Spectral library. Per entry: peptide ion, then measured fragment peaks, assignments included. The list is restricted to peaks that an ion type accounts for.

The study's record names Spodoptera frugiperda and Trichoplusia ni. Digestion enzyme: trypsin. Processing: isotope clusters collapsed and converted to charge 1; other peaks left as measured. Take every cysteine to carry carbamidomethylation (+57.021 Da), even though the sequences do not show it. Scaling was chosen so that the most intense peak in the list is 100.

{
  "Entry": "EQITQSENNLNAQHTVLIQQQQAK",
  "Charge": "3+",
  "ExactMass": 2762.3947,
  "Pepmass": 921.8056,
  "ms2": [[110.072, 11, "immonium H"], [129.103, 10, "y1-H2O"], [187.144, 14, "internal IT-CO"], [197.128, 11, "internal IT-H2O"], [215.139, 19, "internal IT"], [230.114, 17, "a2"], [240.098, 76, "b2-H2O"], [241.082, 14, "b2-NH3"], [257.124, 10, "internal QQ"], [258.108, 100, "b2"], [346.208, 10, "y3"], [353.183, 22, "b3-H2O"], [371.193, 12, "b3"], [454.230, 24, "b4-H2O"], [602.328, 14, "y5"], [713.361, 12, "y6-NH3"], [730.385, 29, "y6"], [843.467, 23, "y7"], [956.556, 30, "y8"], [1055.622, 13, "y9"], [1156.671, 22, "y10"], [1293.730, 25, "y11"], [1606.872, 10, "y14"], [1948.035, 15, "y17"], [2147.090, 12, "y19-NH3"], [2164.117, 33, "y19"], [2275.159, 16, "y20-NH3"], [2393.222, 18, "y21"]]
}
Est. probability: 99%

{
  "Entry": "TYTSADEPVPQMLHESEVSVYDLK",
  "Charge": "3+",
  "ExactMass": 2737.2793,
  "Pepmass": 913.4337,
  "ms2": [[129.102, 13, "y1-H2O"], [130.086, 7, "y1-NH3"], [136.076, 19, "immonium Y"], [147.113, 17, "y1"], [169.134, 12, "internal PV-CO"], [171.076, 11, "internal TS-H2O"], [189.087, 7, "internal TS"], [197.129, 7, "internal PV"], [201.123, 7, "internal EV-CO"], [226.119, 17, "internal PQ"], [229.118, 5, "internal EV"], [237.123, 100, "a2"], [245.077, 9, "internal DE"], [260.197, 29, "y2"], [265.118, 39, "b2"], [274.104, 6, "internal SAD"], [316.113, 5, "internal ADE"], [342.129, 8, "internal DEP"], [348.155, 5, "b3-H2O"], [357.160, 13, "internal PQM"], [366.165, 9, "b3"], [375.150, 8, "internal TSAD"], [375.224, 8, "y3"], [538.289, 11, "y4"], [724.387, 7, "y6"], [1039.531, 8, "y9"], [1168.574, 9, "y10"], [1305.632, 17, "y11"], [1418.719, 5, "y12"], [1774.867, 70, "y15"], [1970.989, 11, "y17"]]
}
Est. probability: 99%

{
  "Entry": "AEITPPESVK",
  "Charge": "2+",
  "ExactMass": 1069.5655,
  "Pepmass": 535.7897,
  "ms2": [[129.102, 6, "y1-H2O"], [130.086, 4, "y1-NH3"], [147.113, 6, "y1"], [171.113, 5, "internal TP-CO"], [173.092, 40, "a2"], [187.144, 10, "internal IT-CO"], [197.128, 3, "internal IT-H2O"], [199.108, 4, "internal TP"], [201.087, 53, "b2"], [215.139, 16, "internal IT"], [314.134, 3, "internal PES"], [314.171, 5, "b3"], [324.155, 6, "internal PPE"], [333.213, 6, "y3"], [411.187, 5, "internal PPES"], [415.219, 4, "b4"], [510.256, 6, "internal PPESV"], [559.308, 19, "y5"], [638.350, 9, "y6-H2O"], [656.361, 100, "y6"], [739.399, 3, "y7-H2O"], [757.407, 23, "y7"], [870.491, 7, "y8"]]
}
Est. probability: 99%

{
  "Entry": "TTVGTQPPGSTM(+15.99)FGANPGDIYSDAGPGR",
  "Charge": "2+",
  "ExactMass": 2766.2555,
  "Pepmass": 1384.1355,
  "ms2": [[175.119, 4, "y1"], [185.092, 6, "b2-H2O"], [212.103, 4, "internal NP"], [230.113, 4, "internal TQ"], [269.124, 4, "internal NPG"], [284.160, 9, "b3-H2O"], [329.193, 9, "y3"], [339.166, 4, "internal PPGS"], [341.181, 4, "b4-H2O"], [386.214, 14, "y4"], [424.219, 7, "internal TQPP"], [442.229, 6, "b5-H2O"], [457.252, 48, "y5"], [570.290, 8, "b6-H2O"], [572.278, 5, "y6"], [659.310, 10, "y7"], [822.373, 14, "y8"], [862.376, 5, "y17-NH3^2"], [935.458, 24, "y9"], [1081.483, 6, "y22-H2O^2"], [1107.506, 4, "y11"], [1204.559, 50, "y12"], [1318.602, 11, "y13"], [1389.640, 5, "y14"], [1446.661, 12, "y15"], [1593.731, 7, "y16"], [1723.730, 4, "y17-NH3"], [2018.919, 8, "y21-CH4SO"], [2082.919, 8, "y21"], [2115.972, 100, "y22-CH4SO"], [2179.970, 83, "y22"]]
}
Est. probability: 99%

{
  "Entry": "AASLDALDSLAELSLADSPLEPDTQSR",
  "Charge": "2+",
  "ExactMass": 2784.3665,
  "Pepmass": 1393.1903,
  "ms2": [[175.119, 7, "y1"], [230.114, 5, "b3"], [262.151, 7, "y2"], [300.155, 8, "internal LDA"], [316.150, 7, "internal SLD"], [325.187, 5, "b4-H2O"], [387.188, 10, "internal ASLD"], [390.208, 4, "y3"], [415.180, 5, "internal DALD"], [440.214, 14, "b5-H2O"], [458.226, 8, "b5"], [491.257, 44, "y4"], [511.252, 9, "b6-H2O"], [529.264, 8, "b6"], [642.352, 5, "b7"], [703.336, 100, "y6"], [826.393, 6, "b9-H2O"], [832.380, 11, "y7"], [844.406, 4, "b9"], [939.477, 6, "b10-H2O"], [1042.517, 37, "y9"], [1111.541, 6, "y10-H2O"], [1129.549, 59, "y10"], [1244.578, 22, "y11"], [1315.614, 30, "y12"], [1428.699, 16, "y13"], [1515.730, 32, "y14"], [1628.814, 13, "y15"], [1757.854, 10, "y16"], [1828.891, 15, "y17"], [2144.034, 4, "y20"]]
}
Est. probability: 99%

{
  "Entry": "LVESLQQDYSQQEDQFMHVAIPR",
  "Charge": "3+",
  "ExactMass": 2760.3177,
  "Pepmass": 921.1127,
  "ms2": [[136.076, 15, "immonium Y"], [173.129, 10, "internal SL-CO"], [175.119, 21, "y1"], [185.165, 98, "a2"], [201.123, 10, "internal SL"], [213.160, 62, "b2"], [240.098, 11, "internal QE-H2O"], [242.150, 15, "internal LQ"], [244.093, 10, "internal QD"], [255.145, 13, "y2-NH3"], [258.108, 23, "internal QE"], [272.172, 100, "y2"], [329.182, 13, "internal SLQ"], [342.202, 12, "b3"], [385.255, 22, "y3"], [411.224, 17, "b4-H2O"], [429.238, 9, "b4"], [456.293, 49, "y4"], [555.361, 25, "y5"], [692.420, 31, "y6"], [823.461, 17, "y7"], [970.531, 13, "y8"], [1098.588, 16, "y9"], [1213.615, 16, "y10"], [1342.657, 13, "y11"], [1470.715, 13, "y12"], [1685.806, 13, "y14"], [2201.992, 14, "y18-H2O"]]
}
Est. probability: 99%